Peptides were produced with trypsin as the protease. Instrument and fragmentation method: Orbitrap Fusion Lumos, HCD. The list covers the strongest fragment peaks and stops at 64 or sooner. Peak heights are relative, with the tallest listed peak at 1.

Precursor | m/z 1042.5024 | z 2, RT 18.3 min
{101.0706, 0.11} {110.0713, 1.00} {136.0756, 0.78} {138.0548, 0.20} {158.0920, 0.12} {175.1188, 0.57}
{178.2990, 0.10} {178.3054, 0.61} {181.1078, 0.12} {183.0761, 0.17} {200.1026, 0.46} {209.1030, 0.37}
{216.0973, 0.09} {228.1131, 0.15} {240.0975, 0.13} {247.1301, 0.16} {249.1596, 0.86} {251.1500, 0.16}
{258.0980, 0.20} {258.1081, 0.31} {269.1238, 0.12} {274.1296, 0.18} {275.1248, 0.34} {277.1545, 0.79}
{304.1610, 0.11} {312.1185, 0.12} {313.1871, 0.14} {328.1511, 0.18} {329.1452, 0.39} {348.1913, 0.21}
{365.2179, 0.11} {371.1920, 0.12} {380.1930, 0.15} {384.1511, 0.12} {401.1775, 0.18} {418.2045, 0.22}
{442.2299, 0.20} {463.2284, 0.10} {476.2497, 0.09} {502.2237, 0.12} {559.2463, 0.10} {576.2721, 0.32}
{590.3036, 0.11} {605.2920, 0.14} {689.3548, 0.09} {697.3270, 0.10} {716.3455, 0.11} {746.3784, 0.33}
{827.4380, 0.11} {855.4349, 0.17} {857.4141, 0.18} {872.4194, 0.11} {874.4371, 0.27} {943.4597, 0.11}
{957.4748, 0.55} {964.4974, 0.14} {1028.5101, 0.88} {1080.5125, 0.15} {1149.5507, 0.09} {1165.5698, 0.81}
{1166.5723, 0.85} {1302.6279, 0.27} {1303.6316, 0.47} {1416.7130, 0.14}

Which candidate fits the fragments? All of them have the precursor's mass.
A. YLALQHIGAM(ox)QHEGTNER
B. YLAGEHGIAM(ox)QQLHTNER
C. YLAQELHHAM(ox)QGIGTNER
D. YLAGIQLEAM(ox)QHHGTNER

C (YLAQELHHAM(ox)QGIGTNER).

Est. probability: 99%
Fragment ions: [(101.0706, "imm. Q"), (110.0713, "imm. H"), (136.0756, "imm. Y"), (158.0920, "y1-NH3"), (175.1188, "y1"), (249.1596, "a2"), (277.1545, "b2"), (304.1610, "y2"), (313.1871, "int. LAQ"), (329.1452, "int. AQE"), (348.1913, "b3"), (371.1920, "int. QEL"), (380.1930, "int. ELH"), (401.1775, "y3-NH3"), (418.2045, "y3"), (442.2299, "int. LAQE"), (476.2497, "b4"), (502.2237, "y4-NH3"), (559.2463, "y5-NH3"), (576.2721, "y5"), (605.2920, "b5"), (689.3548, "y6"), (746.3784, "y7"), (827.4380, "a7"), (855.4349, "b7"), (857.4141, "y8-NH3"), (874.4371, "y8"), (957.4748, "y9-CH4SO"), (1028.5101, "y10-CH4SO"), (1165.5698, "y11-CH4SO"), (1166.5723, "y11-CH4SO isotope"), (1302.6279, "y12-CH4SO")]